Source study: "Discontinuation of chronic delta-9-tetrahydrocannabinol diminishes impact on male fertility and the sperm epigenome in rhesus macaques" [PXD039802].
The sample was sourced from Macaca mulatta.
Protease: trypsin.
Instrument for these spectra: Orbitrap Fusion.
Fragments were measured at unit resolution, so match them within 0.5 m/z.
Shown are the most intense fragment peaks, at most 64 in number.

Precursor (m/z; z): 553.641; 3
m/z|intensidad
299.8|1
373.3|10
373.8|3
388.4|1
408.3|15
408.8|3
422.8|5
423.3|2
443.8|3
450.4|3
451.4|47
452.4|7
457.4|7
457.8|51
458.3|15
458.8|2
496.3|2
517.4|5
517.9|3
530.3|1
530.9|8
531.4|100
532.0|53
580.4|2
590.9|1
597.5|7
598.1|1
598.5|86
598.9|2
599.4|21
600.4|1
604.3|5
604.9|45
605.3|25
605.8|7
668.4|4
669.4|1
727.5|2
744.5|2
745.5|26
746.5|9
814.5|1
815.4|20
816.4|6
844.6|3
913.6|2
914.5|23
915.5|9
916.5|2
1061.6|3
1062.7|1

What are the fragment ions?
373.3 y3 2+, 408.3 b4 2+, 422.8 y4 2+, 451.4 y1, 452.4 y1 iso1, 457.8 b5 2+, 531.4 b6 2+, 532.0 y6 2+, 597.5 b2, 598.5 y2, 604.9 b7 2+, 668.4 b3, 669.4 b3 iso1, 727.5 y3-H2O, 745.5 y3, 746.5 y3 iso1, 815.4 b4, 816.4 b4 iso1, 844.6 y4, 914.5 b5, 915.5 b5 iso1, 1061.6 b6, 1062.7 y6

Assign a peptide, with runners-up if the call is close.
[TMTpro]-EYAM[Oxidation]VFFK[TMTpro] [0.99]